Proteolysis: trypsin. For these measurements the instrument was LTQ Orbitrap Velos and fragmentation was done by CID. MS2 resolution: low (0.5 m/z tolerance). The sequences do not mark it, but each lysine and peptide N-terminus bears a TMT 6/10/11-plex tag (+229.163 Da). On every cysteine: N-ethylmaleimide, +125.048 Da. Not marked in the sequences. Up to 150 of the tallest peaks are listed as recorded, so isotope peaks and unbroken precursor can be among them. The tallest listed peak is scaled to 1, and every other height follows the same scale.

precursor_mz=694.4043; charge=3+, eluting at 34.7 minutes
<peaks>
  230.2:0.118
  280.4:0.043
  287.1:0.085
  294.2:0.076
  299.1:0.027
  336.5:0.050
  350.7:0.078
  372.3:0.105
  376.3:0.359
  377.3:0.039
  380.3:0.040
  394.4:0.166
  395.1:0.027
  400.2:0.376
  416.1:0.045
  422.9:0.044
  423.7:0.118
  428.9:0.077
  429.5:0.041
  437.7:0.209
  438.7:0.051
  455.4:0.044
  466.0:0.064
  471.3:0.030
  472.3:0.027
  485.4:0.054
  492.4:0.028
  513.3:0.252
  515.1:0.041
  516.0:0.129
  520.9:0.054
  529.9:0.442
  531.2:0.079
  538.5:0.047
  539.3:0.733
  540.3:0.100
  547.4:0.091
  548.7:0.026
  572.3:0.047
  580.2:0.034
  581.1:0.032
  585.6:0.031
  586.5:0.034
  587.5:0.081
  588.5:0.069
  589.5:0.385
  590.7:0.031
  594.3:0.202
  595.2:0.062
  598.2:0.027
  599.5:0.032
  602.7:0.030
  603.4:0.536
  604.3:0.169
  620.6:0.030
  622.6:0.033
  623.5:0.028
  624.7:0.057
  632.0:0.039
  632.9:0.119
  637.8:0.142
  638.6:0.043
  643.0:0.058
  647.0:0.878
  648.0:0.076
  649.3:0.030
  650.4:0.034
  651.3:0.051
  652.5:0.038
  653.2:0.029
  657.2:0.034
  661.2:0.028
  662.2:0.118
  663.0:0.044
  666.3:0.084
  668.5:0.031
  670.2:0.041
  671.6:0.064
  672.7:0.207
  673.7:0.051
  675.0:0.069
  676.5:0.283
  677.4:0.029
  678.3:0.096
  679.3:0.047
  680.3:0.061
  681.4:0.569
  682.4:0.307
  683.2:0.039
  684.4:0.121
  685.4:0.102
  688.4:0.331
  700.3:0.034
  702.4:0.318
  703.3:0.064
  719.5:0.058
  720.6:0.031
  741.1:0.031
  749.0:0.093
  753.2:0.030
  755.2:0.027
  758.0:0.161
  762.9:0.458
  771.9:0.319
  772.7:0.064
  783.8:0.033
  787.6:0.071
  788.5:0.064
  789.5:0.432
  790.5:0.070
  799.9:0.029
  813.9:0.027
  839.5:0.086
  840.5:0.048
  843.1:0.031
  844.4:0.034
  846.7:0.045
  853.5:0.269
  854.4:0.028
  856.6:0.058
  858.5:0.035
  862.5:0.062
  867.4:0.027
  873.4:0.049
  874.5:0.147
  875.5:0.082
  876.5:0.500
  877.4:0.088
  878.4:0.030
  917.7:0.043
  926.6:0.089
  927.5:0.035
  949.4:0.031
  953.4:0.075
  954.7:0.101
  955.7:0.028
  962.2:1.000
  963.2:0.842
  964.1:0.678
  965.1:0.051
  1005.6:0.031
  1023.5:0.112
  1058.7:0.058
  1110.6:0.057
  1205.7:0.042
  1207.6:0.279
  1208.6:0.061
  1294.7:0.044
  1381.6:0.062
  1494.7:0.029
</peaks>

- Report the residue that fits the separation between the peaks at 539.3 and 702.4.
  The match is tyrosine (Y): gap 163.1, residue mass 163.1.

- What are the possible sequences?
  KISSPSFSSYYK 99%

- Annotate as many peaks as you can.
  376.3 = y1, 539.3 = y2, 702.4 = y3, 789.5 = y4, 876.5 = y5, 1023.5 = y6, 1110.6 = y7, 1207.6 = y8, 1294.7 = y9, 1381.6 = y10, 1494.7 = y11, 587.5 = b1, 787.6 = b3, 394.4 = b3^2, 874.5 = b4, 437.7 = b4^2, 1058.7 = b6, 529.9 = b6^2, 1205.7 = b7, 603.4 = b7^2, 647.0 = b8^2, 771.9 = b10^2, 853.5 = b11^2, 684.4 = y3-H2O, 954.7 = b5-NH3, 594.3 = b7-H2O^2, 637.8 = b8-H2O^2, 681.4 = b9-H2O^2, 762.9 = b10-H2O^2, 688.4 = precursor-H2O^3, 377.3 = y1+i, 540.3 = y2+i, 703.3 = y3+i, 790.5 = y4+i, 875.5 = b4+i, 877.4 = y5+i, 955.7 = b5-NH3+i, 1208.6 = y8+i

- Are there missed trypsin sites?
  Yes, 1: after K1.